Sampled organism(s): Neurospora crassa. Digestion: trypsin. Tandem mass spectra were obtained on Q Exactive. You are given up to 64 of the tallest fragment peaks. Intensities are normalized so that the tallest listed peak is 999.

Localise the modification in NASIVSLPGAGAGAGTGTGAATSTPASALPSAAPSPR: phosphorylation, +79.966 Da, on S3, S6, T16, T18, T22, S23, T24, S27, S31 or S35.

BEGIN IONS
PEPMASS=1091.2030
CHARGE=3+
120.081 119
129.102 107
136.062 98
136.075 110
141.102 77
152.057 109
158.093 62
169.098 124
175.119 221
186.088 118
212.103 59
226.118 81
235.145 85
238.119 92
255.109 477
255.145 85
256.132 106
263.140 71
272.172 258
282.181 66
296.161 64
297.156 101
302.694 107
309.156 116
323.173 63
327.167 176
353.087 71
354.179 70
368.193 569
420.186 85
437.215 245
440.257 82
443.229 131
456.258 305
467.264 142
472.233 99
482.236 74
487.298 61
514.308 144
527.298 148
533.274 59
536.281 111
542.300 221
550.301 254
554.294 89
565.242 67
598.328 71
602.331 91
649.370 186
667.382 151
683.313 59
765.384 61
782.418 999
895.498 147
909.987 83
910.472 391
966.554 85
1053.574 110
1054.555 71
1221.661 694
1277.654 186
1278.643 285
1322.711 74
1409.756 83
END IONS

On the basis of b3 at 353.087 and b5 at 565.242, the site that fits is S3, not S6. b3 at 353.087 and b5 at 565.242 can be explained by S3 but not by T16. S3 accounts for b3 at 353.087 and b5 at 565.242, which T18 cannot do. The site turns out to be S3: NAS[Phospho]IVSLPGAGAGAGTGTGAATSTPASALPSAAPSPR.

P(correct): 98%
Fragment annotation: internal-PA-CO at 141.102 | a2 at 158.093 | internal-PA at 169.098 | y1 at 175.119 | b2 at 186.088 | internal-PGA at 226.118 | internal-PAS-H2O at 238.119 | b3-H3PO4 at 255.109 | y2-NH3 at 255.145 | internal-PAS at 256.132 | y2 at 272.172 | internal-ALP at 282.181 | internal-PASA at 327.167 | b3 at 353.087 | internal-PGAGA at 354.179 | b4-H3PO4 at 368.193 | y4 at 456.258 | b5-H3PO4 at 467.264 | y5 at 527.298 | b6-H3PO4 at 554.294 | b5 at 565.242 | y6 at 598.328 | y13-H2O 2+ at 602.331 | b7-H3PO4 at 667.382 | y8-NH3 at 765.384 | y8 at 782.418 | y9 at 895.498 | y10 at 966.554 | y11 at 1053.574 | y13 at 1221.661 | y14 at 1322.711 | y15 at 1409.756